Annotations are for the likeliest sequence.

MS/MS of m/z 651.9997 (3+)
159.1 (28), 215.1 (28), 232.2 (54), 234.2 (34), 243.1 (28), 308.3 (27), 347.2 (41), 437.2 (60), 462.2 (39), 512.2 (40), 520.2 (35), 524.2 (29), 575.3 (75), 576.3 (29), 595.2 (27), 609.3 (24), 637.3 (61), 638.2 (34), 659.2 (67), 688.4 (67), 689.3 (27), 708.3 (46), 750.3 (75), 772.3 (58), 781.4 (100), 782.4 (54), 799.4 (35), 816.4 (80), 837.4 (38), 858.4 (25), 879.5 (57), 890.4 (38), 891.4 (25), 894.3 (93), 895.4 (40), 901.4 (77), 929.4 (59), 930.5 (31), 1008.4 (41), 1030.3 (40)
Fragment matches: y2 +GR (232.2) | y3 +D (347.2) | y4 +D (462.2) | y5 +L (575.3) | y6 +I (688.4) | y7 +Q (816.4) | y8 +L (929.4) | b5 (520.2) | b7 +FN (781.4) | b8 +I (894.3) | b16++ (890.4) | y2-NH3 (215.1) | y5 iso1 (576.3) | y6 iso1 (689.3) | b7 iso1 (782.4) | b8 iso1 (895.4) | y8 iso1 (930.5)
Peptide call: AHPDVFNIMLQILDDGR 99%
Intensity explained: 48%
Bonds covered: 11 of 16
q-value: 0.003
Source protein: Chaperone protein ClpB (clpB, Q118T1)
Position in protein: 688-704
Protein's organism: Trichodesmium erythraeum
Order taken from the database: A1-V5, F6-N7

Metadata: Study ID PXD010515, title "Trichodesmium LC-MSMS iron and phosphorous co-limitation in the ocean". Source organism: Trichodesmium erythraeum IMS101. Experimental condition: strain: IMS101. The peptides come from proteins digested with trypsin. The mass spectrometer used for acquisition was Orbitrap Fusion. Expect fragment mass errors of up to 0.5 m/z.